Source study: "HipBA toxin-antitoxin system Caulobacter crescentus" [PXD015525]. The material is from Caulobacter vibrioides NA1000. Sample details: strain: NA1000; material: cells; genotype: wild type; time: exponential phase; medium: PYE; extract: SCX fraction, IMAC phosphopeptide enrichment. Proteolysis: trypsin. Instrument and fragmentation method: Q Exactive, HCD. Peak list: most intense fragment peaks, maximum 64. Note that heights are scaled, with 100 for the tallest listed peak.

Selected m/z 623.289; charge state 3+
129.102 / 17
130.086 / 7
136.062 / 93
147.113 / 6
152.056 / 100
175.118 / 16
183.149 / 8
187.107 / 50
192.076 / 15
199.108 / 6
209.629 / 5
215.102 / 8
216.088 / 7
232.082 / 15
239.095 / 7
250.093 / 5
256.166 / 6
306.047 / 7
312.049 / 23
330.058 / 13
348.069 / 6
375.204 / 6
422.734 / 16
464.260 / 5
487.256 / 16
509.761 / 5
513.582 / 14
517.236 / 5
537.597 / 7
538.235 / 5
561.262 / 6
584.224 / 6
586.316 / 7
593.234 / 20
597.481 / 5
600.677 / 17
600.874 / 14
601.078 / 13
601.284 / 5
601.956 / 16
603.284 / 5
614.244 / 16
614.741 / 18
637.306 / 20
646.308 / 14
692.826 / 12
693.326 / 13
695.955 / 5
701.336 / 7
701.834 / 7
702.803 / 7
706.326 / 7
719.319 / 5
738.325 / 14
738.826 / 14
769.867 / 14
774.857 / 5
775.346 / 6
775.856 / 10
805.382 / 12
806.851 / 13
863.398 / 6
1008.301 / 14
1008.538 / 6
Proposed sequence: GVVHAGREPDMPDNM(ox)AR
Match confidence: 80%
Other possibilities: GVVHAGREPDM(ox)PDNMAR (10%)
Peak identities (best match): 175.118 y_1 +R, 719.319 y_6, 702.803 y_12^2+, 806.851 y_14^2+ +HA, 538.235 y_14^3+, 256.166 b_3 +GVV, 464.260 b_5 +HA, 509.761 b_10^2+, 774.857 y_14-CH4SO^2+, 129.102 a_2, 601.956 precursor-CH4SO^3+